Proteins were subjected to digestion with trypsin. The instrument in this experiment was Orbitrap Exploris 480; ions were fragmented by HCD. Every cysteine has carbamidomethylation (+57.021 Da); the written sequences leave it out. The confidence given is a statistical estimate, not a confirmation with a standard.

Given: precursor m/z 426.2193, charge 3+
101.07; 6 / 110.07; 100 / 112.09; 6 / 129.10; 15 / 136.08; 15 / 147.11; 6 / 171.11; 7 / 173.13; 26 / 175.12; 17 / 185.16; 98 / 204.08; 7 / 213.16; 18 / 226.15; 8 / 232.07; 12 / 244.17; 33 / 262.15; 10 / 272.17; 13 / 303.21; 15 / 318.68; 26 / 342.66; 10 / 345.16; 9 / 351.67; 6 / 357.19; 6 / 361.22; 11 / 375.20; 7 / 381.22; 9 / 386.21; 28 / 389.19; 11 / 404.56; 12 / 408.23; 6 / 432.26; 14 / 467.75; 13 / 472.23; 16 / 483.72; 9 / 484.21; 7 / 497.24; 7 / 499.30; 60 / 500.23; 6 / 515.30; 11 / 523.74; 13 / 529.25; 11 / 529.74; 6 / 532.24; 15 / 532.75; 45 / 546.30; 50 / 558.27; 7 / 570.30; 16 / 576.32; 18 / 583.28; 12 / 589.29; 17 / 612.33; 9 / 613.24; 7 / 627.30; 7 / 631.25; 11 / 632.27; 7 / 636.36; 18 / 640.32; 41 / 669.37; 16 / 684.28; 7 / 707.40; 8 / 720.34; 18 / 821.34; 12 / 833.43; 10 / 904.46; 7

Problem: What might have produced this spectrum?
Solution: VICALHSDHPK
Posterior probability: 0.99
Other candidates: none

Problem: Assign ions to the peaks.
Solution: imm H 110.07 | a2 185.16 | y9++ 532.75 | y2 244.17 | y6 720.34 | b2 213.16 | y10++ 589.29 | y1-H2O 129.10 | y9-H2O++ 523.74 | y5 583.28 | y7 833.43 | y3 381.22 | internal ICA 345.16 | y2-H2O 226.15 | y8 904.46 | y1 147.11 | y6-H2O++ 351.67
Likely co-fragmented peptide: RPM[Oxidation]APAHLNPR (3+, m/z 425.90): y1 175.12 | y2 272.17 | y3 386.21 | b4 472.23 | y4 499.30 | y5 636.36 | b6 640.32 | y6 707.40